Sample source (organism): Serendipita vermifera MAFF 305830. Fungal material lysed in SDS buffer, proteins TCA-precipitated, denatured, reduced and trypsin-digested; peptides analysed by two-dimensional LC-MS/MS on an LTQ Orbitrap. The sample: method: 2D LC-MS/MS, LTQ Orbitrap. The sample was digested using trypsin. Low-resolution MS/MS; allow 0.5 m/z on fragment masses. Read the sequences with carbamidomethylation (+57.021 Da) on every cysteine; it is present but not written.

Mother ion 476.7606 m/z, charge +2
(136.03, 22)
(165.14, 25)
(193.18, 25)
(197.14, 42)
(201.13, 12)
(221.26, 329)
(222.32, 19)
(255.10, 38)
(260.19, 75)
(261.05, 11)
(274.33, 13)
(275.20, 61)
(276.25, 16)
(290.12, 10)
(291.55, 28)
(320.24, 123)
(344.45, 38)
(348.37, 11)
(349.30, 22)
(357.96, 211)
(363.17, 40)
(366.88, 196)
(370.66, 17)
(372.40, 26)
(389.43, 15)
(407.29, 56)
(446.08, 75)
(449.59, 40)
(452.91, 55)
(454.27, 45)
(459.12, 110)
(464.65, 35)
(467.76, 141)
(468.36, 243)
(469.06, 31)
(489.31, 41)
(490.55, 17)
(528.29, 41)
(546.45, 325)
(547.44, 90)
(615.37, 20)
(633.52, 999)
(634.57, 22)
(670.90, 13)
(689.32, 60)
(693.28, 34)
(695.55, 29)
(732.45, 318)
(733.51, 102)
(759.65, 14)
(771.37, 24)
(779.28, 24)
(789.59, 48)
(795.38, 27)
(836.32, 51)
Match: YGVSGTQIK
Chance of being right: 99%
Calculated monoisotopic mass: 951.5025 Da | Precursor error: +4.3 ppm | Backbone bonds with an ion: 5 of 8 | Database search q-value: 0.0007 | Protein: Carbohydrate-binding module family 50 protein (M408DRAFT_327649, A0A0C2WZF1) | Position in protein: 482-490 | Neutral mass: 951.507 Da | Residues whose order the peaks leave open: Y1-G2, T6-Q7, I8-K9
Peaks accounted for: 193.18 a2, 221.26 b2, 260.19 y2, 320.24 b3, 357.96 y7-H2O++, 366.88 y7++, 407.29 b4, 467.76 precursor-H2O++, 489.31 y4, 546.45 y5, 547.44 y5 M+1, 633.52 y6, 634.57 y6 M+1, 693.28 b7, 732.45 y7, 733.51 y7 M+1